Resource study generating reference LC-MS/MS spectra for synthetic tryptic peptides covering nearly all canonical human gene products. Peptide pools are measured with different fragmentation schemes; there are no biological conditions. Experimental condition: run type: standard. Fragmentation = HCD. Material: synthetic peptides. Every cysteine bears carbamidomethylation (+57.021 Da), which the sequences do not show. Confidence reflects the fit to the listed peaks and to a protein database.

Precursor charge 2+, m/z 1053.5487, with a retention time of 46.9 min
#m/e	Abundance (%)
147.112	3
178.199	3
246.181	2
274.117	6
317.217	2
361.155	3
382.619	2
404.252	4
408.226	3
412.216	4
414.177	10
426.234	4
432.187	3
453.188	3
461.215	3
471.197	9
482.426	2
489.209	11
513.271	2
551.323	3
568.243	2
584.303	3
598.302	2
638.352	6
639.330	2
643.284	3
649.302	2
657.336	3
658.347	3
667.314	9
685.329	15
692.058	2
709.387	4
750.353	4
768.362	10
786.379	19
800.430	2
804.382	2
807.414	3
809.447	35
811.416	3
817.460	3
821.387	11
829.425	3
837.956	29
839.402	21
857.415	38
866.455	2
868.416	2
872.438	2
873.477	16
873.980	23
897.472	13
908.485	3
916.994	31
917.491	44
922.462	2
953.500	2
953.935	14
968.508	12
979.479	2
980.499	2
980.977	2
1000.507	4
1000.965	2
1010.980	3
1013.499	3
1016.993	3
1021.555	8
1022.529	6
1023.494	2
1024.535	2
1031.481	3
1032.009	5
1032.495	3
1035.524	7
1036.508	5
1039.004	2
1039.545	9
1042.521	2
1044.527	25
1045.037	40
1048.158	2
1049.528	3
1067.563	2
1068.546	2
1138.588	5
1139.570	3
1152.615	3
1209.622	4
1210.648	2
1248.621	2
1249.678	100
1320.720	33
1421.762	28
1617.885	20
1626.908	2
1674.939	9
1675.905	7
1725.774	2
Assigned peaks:
| m/z | ion |
|---|---|
| 147.11 | y1 |
| 246.18 | y2 |
| 317.22 | y3 |
| 404.25 | y4 |
| 551.32 | y5 |
| 638.35 | y6 |
| 709.39 | y7 |
| 897.47 | y9 |
| 968.51 | y10 |
| 1039.55 | y11 |
| 1152.62 | y12 |
| 1249.68 | y13 |
| 1320.72 | y14 |
| 1421.76 | y15 |
| 1617.89 | y17 |
| 809.45 | y17++ |
| 837.96 | y18++ |
| 873.48 | y19++ |
| 916.99 | y20++ |
| 274.12 | b2 |
| 361.16 | b3 |
| 432.19 | b4 |
| 489.21 | b5 |
| 685.33 | b7 |
| 786.38 | b8 |
| 857.42 | b9 |
| 1067.56 | b11 |
| 1138.59 | b12 |
| 1209.62 | b13 |
| 1022.53 | y11-NH3 |
| 800.43 | y17-H2O++ |
| 908.49 | y20-NH3++ |
| 414.18 | b4-H2O |
| 471.20 | b5-H2O |
| 568.24 | b6-H2O |
| 667.31 | b7-H2O |
| 768.36 | b8-H2O |
| 839.40 | b9-H2O |
| 1049.53 | b11-H2O |
| 461.22 | a5 |
| 657.34 | a7 |
| 829.43 | a9 |
| 1044.53 | precursor-H2O++ |
| 1045.04 | precursor-NH3++ |
| 873.98 | y19++ 13C |
| 917.49 | y20++ 13C |
Potential peptides:
1) SWSAGPVTAPLAASTASFSAVK 0.99
PTMs: none
Chemical formula: C95H148N24O30
Monoisotopic mass: 2105.0793 Da
Error: +1.7 ppm
Explained intensity: 79%
Stretches of unproven order: S1-W2, P6-V7, S14-T15